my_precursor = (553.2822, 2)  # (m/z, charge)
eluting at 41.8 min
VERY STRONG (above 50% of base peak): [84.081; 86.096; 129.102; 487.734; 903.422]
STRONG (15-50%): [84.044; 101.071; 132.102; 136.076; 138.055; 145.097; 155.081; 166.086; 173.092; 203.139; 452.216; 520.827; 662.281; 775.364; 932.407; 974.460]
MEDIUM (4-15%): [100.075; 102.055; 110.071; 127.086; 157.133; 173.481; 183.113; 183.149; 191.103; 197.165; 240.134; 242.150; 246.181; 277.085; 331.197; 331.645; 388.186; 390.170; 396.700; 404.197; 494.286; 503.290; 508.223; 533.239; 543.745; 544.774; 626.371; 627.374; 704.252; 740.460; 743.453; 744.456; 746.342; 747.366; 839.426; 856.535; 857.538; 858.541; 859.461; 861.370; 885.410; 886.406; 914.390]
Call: KQM[+15.9949]EELQAL, very strong, 99%
Mods: oxidation on M3
Error: +1.2 ppm
Intensity explained: 52%
Taxon: Homo sapiens
Measured neutral mass: 1104.550 Da
Residues whose order the peaks leave open: K1-M3
Fragment ions:
m/z 86.096: Imm-L/I
m/z 487.734: b8^2
m/z 84.081: Imm-K-NH3
m/z 903.422: b7
m/z 203.139: y2
m/z 132.102: y1
m/z 662.281: b5
m/z 775.364: b6
m/z 452.216: b7^2
m/z 84.044: Imm-E-H2O
m/z 974.460: b8
m/z 101.071: Imm-Q
m/z 240.134: b2-NH3
m/z 102.055: Imm-E
m/z 242.150: int. LQ
m/z 331.197: y3
m/z 839.426: b7-CH4SO
m/z 277.085: int. M[+15.9949]E
m/z 747.366: a6
m/z 388.186: b6^2
m/z 885.410: b7-H2O
m/z 533.239: b4
m/z 404.197: b3
m/z 331.645: b5^2

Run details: Sample: Homo sapiens. Take into account that no protease digestion was applied to these peptides. Note that the data were acquired on Orbitrap Fusion with HCD fragmentation.